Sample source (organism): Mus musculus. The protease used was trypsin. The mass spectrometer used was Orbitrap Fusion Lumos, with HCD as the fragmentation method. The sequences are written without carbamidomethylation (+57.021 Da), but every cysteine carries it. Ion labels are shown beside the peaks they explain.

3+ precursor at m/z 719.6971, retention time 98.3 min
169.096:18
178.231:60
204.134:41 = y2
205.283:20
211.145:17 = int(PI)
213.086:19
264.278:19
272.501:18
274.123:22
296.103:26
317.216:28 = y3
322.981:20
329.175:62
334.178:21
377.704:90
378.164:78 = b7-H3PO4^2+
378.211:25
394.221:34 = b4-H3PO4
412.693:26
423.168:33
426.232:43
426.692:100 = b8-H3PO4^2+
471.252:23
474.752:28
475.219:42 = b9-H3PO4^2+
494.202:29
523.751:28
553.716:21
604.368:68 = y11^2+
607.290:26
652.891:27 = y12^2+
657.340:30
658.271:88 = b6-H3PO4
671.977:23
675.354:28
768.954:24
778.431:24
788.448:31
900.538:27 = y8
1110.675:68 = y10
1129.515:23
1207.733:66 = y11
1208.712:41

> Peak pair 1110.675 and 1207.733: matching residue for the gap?
The separation is 97.058, consistent with proline (P) at residue mass 97.053.

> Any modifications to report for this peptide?
Yes, the peptide carries phosphorylation on T4 and phosphorylation on S6.

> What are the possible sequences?
GPRT[+79.9663]PS[+79.9663]PPPPILEDIILGK
Match probability: 99%
Not ruled out: none

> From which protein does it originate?
Zinc finger CCCH domain-containing protein 13 (Zc3h13, E9Q784), residues 260 to 278.

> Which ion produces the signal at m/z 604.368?
The peak at m/z 604.368 is the ion y11^2+, which here means the last 11 residues (PPILEDIILGK), charge 2+.